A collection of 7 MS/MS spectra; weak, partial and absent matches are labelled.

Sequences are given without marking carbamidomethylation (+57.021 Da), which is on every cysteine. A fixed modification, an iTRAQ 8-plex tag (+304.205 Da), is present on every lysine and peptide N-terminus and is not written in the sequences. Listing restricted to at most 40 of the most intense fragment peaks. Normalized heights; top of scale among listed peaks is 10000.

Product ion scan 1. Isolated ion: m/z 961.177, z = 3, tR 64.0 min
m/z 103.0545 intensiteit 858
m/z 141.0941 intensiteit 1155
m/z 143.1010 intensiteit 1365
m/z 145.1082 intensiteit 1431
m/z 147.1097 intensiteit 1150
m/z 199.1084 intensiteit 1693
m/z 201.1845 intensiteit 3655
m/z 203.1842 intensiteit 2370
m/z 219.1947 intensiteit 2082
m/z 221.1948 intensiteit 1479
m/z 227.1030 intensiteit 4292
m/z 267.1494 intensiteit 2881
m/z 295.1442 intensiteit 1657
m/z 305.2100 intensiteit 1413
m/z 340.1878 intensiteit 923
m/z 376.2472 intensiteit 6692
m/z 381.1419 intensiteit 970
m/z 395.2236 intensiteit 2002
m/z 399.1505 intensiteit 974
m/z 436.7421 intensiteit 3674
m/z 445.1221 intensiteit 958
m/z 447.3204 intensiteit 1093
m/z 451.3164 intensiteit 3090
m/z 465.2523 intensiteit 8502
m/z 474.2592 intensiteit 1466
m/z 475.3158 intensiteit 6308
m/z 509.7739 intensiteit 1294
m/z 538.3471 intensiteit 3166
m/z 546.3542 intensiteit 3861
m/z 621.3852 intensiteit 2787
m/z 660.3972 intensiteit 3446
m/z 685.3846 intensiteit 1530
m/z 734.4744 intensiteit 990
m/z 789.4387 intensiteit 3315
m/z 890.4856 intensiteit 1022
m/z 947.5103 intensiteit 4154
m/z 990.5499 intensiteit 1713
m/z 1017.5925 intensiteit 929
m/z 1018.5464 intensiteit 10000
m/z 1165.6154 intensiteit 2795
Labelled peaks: 199.11 (int(PE-CO)) | 227.10 (int(PE)) | 267.15 (int(FF-CO)) | 295.14 (int(FF)) | 305.21 (cleaved tag) | 340.19 (int(PEI)) | 376.25 (b1) | 399.15 (int(N[Deamidated]GPE)) | 447.32 (a2) | 451.32 (y1) | 475.32 (b2) | 538.35 (y2) | 546.35 (b3) | 621.39 (y3-CH4SO) | 660.40 (b4) | 685.38 (y3) | 734.47 (y4-CH4SO) | 789.44 (b5) | 890.49 (b6) | 947.51 (b7) | 990.55 (a8) | 1017.59 (y7-CH4SO) | 1018.55 (b8) | 1165.62 (b9)
Possible peptides:
* AVANETGAFFFLIN[Deamidated]GPEIM[Oxidation]SK 75%

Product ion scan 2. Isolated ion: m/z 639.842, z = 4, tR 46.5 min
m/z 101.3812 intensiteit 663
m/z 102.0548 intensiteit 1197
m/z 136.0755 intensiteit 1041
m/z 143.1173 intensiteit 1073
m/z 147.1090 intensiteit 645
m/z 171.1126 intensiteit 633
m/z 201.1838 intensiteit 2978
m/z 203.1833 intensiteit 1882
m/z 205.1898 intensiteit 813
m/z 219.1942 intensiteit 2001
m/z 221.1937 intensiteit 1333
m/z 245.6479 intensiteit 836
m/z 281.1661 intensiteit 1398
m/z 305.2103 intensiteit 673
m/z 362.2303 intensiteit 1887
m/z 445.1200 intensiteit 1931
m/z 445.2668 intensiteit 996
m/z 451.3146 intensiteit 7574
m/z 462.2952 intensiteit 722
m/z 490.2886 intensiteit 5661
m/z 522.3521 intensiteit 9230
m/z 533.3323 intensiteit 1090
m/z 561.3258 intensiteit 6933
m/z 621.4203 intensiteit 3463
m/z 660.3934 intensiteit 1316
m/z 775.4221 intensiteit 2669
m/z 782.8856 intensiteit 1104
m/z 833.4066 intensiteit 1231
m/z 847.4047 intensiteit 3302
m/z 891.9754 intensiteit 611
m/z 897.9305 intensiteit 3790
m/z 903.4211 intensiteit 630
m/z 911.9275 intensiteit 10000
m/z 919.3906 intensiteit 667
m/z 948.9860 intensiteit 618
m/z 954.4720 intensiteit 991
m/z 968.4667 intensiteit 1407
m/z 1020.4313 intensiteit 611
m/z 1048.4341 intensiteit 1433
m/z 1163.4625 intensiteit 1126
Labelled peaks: 102.05 (imm. E) | 136.08 (imm. Y) | 143.12 (int(AV-CO)) | 171.11 (int(AV)) | 305.21 (cleaved tag) | 362.23 (b1) | 451.31 (y1) | 462.30 (a2) | 490.29 (b2) | 522.35 (y2) | 533.33 (a3) | 561.33 (b3) | 621.42 (y3) | 660.39 (b4) | 775.42 (b5) | 782.89 (b12^2+) | 847.40 (b13^2+) | 903.42 (b14-NH3^2+) | 911.93 (b14^2+) | 948.99 (y14^2+) | 968.47 (b15^2+)
Possible peptides:
* GQAVDYD[Dehydrated]GSRTQEEIVAK 30%
* GQAVDYDGSRT[Dehydrated]QEEIVAK 30%
* GQAVDYDGS[Dehydrated]RTQEEIVAK 25%
Too few site-determining ions to place the modification firmly.

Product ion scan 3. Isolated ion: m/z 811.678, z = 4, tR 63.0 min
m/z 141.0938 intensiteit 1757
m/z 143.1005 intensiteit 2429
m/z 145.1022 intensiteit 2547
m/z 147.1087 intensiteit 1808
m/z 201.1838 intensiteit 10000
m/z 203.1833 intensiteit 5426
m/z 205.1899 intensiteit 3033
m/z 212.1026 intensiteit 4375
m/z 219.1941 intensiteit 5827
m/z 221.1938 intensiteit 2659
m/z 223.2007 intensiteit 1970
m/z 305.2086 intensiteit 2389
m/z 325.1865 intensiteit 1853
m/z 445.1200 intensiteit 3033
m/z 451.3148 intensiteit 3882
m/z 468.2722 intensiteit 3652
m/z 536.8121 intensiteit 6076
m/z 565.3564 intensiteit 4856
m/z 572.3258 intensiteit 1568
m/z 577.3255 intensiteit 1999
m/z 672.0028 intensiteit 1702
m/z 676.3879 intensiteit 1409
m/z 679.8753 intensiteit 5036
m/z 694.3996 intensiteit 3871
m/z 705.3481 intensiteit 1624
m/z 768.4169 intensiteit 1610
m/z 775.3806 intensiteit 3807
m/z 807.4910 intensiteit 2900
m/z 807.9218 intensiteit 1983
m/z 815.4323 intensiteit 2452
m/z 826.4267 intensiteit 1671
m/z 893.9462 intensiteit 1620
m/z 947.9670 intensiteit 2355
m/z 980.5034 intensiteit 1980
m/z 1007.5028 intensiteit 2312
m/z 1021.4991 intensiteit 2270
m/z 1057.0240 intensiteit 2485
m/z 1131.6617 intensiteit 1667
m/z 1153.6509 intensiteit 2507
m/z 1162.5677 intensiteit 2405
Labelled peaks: 212.10 (int(PN)) | 305.21 (cleaved tag) | 325.19 (int(PNI)) | 451.31 (y1) | 468.27 (b1) | 536.81 (b4^2+) | 565.36 (y2) | 572.33 (b5^2+) | 676.39 (y3-H2O) | 679.88 (b7^2+) | 694.40 (y3) | 807.49 (y4) | 807.92 (y12^2+) | 815.43 (b10^2+) | 893.95 (y14^2+) | 947.97 (b13^2+) | 1021.50 (b14^2+) | 1057.02 (b15^2+) | 1131.66 (y7) | 1162.57 (b17^2+)
Possible peptides:
* YGKDATNVGDEGGFAPNILENK and a sodium ion in place of a proton (+21.982 Da), position not fixed by the fragments 90%

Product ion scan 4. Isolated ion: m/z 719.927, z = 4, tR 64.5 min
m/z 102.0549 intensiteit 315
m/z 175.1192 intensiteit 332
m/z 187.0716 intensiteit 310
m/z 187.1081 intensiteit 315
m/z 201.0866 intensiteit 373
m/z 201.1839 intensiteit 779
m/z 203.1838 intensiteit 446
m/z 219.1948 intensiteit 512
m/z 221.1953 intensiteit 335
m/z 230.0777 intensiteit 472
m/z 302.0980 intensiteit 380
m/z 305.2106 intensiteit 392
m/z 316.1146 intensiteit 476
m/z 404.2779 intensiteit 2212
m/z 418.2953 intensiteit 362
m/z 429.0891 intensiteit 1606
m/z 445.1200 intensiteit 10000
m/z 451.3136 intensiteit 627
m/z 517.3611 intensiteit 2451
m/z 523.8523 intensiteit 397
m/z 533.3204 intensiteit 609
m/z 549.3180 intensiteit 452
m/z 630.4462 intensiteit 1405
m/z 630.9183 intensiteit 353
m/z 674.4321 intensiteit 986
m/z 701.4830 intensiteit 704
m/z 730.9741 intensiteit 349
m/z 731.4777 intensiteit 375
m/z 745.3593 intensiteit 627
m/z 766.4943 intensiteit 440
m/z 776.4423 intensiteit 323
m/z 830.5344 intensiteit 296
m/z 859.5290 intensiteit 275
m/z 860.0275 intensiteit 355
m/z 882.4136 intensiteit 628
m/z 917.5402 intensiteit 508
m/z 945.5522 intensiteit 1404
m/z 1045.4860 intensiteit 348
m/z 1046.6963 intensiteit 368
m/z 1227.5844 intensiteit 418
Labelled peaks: 102.05 (imm. E) | 302.10 (int(DGE)) | 305.21 (cleaved tag) | 316.11 (int(AED)) | 404.28 (b1) | 451.31 (y1) | 517.36 (b2) | 523.85 (y6^2+) | 630.45 (b3) | 630.92 (y8^2+) | 674.43 (y9^2+) | 701.48 (b4) | 730.97 (y10^2+) | 731.48 (y10^2+ isotope) | 766.49 (y11^2+) | 830.53 (b5) | 859.53 (y13^2+) | 860.03 (y13^2+ isotope) | 945.55 (b6) | 1046.70 (y6)
Possible peptides:
* VIIAEDVDGEALSTLVLNRLK 99%
Mods: only the fixed ones

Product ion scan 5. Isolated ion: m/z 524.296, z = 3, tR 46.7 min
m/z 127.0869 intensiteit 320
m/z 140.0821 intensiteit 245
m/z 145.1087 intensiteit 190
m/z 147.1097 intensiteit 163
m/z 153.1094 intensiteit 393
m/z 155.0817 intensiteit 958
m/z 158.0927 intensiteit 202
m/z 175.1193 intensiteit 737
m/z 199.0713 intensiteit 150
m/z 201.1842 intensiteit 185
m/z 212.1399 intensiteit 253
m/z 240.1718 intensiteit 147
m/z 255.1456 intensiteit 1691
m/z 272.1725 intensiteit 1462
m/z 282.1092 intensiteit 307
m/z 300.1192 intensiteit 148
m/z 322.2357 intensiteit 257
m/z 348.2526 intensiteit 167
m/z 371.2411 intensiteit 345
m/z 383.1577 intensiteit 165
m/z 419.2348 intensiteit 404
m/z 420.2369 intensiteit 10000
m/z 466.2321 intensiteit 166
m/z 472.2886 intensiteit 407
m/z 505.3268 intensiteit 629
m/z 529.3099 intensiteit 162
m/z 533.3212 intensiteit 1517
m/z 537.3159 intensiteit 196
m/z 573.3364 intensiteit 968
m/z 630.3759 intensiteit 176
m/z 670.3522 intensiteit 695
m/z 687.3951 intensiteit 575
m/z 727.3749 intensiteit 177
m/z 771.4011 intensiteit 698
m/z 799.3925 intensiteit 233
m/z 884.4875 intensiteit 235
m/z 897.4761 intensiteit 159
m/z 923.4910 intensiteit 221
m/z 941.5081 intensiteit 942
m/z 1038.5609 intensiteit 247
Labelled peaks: 127.09 (int(PG-CO)) | 155.08 (int(PG)) | 158.09 (y1-NH3) | 175.12 (y1) | 199.07 (int(TD[Dehydrated])) | 255.15 (y2-NH3) | 272.17 (y2) | 282.11 (int(TD[Dehydrated]T-H2O)) | 300.12 (int(TD[Dehydrated]T)) | 371.24 (y3) | 420.24 (b1) | 466.23 (int(PGLTD[Dehydrated])) | 472.29 (y4) | 505.33 (a2) | 533.32 (b2) | 573.34 (y5) | 630.38 (b3) | 670.35 (y6) | 687.40 (b4) | 771.40 (y7) | 884.49 (y8) | 923.49 (y9-H2O) | 941.51 (y9) | 1038.56 (y10)
Possible peptides:
* DIPGLTD[Dehydrated]TTVPR 70%
* DIPGLT[Dehydrated]DTTVPR 10%
* DIPGLTDT[Dehydrated]TVPR 10%
Too few site-determining ions to place the modification firmly.

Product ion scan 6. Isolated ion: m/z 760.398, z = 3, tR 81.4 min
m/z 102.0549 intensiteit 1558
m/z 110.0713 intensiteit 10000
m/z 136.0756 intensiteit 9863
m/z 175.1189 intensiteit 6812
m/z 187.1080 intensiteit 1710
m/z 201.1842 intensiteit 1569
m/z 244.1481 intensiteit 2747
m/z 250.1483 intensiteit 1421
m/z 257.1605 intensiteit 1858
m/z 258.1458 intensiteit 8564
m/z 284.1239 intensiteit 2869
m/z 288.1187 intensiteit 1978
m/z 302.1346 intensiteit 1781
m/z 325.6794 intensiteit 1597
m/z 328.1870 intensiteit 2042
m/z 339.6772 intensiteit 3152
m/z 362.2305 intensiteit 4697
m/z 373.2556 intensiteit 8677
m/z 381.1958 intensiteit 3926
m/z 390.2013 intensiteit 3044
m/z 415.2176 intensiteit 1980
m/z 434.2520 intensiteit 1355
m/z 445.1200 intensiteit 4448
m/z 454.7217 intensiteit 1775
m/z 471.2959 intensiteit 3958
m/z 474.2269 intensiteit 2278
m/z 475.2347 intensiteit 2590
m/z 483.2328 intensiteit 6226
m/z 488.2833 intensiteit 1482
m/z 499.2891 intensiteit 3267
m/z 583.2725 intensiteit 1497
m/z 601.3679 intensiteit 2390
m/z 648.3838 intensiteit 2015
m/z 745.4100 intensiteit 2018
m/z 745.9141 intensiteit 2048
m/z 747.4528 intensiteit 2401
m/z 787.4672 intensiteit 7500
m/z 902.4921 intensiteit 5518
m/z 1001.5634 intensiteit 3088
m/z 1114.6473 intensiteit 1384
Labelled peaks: 102.05 (imm. E) | 110.07 (imm. H) | 136.08 (imm. Y) | 175.12 (y1) | 187.11 (int(SV)) | 257.16 (y2-NH3) | 258.15 (b2^2+) | 284.12 (int(VDS-H2O)) | 288.12 (int(TEG)) | 302.13 (int(VDS)) | 328.19 (int(LVD)) | 339.68 (b3^2+) | 362.23 (b1) | 373.26 (y3) | 381.20 (b4-H2O^2+) | 390.20 (b4^2+) | 415.22 (int(LVDS)) | 454.72 (b5^2+) | 474.23 (b6-H2O^2+) | 483.23 (b6^2+) | 488.28 (y4) | 583.27 (b8^2+) | 601.37 (y5) | 787.47 (y7) | 902.49 (y8) | 1001.56 (y9) | 1114.65 (y10)
Possible peptides:
* GH[Oxidation]YTEGAELVDSVLDVVR 60%

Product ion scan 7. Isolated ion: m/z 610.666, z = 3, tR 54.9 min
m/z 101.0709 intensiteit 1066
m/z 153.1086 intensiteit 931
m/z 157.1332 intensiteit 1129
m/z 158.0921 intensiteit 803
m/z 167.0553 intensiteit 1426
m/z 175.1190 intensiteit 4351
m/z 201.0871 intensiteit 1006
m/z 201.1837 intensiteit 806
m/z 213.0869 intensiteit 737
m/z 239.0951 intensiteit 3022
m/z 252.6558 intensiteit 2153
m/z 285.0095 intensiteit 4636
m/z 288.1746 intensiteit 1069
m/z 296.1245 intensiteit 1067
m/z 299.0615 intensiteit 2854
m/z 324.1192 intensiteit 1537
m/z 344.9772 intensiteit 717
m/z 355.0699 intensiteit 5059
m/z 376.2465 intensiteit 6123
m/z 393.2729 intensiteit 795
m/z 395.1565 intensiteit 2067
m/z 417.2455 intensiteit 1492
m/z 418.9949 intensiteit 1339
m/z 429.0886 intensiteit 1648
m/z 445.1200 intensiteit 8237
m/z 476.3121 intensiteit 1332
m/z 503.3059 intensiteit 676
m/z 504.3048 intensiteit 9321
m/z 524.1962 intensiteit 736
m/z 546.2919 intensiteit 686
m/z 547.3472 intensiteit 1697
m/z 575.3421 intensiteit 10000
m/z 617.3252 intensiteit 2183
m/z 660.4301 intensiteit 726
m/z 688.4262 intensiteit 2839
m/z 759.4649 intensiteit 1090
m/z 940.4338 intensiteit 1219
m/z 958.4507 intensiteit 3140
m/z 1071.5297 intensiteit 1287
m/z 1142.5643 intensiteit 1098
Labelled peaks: 101.07 (imm. Q) | 158.09 (y1-NH3) | 175.12 (y1) | 201.09 (int(EA)) | 213.09 (int(ET[Dehydrated])) | 376.25 (b1) | 417.25 (y3) | 476.31 (a2) | 504.30 (b2) | 546.29 (y4) | 547.35 (a3) | 575.34 (b3) | 617.33 (y5) | 660.43 (a4) | 688.43 (b4) | 759.46 (b5) | 940.43 (y8-H2O) | 958.45 (y8) | 1071.53 (y9) | 1142.56 (y10)
Possible peptides:
* AQALAIET[Dehydrated]EAELER 40%
* AQALAIETE[Dehydrated]AELER 25%
* AQALAIE[Dehydrated]TEAELER 25%
Too few site-determining ions to place the modification firmly.
Source protein: Major vault protein (Mvp, Q62667)

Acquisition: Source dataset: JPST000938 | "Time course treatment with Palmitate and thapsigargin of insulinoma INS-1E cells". In terms of species, the sample is from Rattus rattus. The proteins underwent trypsin digestion. Instrument: LTQ Orbitrap Velos, HCD.